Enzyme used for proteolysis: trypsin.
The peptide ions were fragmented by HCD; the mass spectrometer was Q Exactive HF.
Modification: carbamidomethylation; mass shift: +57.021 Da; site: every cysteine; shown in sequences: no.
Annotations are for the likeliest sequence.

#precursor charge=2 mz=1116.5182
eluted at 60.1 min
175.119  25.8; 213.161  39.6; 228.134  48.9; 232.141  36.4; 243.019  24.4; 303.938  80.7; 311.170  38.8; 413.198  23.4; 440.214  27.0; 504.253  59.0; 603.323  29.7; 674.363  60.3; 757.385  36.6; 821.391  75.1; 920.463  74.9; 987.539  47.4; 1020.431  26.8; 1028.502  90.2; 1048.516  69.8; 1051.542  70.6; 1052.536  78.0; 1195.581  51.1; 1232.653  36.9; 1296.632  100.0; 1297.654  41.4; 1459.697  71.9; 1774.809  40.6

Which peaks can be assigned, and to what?
1296.63 -> y(12), 821.39 -> y(8), 920.46 -> y(9), 1459.70 -> y(13), 1048.52 -> y(10), 674.36 -> y(7), 504.25 -> y(5), 1195.58 -> y(11), 228.13 -> b(2), 1774.81 -> y(16), 311.17 -> b(3)-H2O, 232.14 -> y(2), 603.32 -> y(6), 440.21 -> b(4)-H2O, 1020.43 -> b(9)-NH3, 175.12 -> y(1)

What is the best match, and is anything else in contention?
#1 NLTEGEEYTFQVM[+15.9949]AVNSAGR (99%)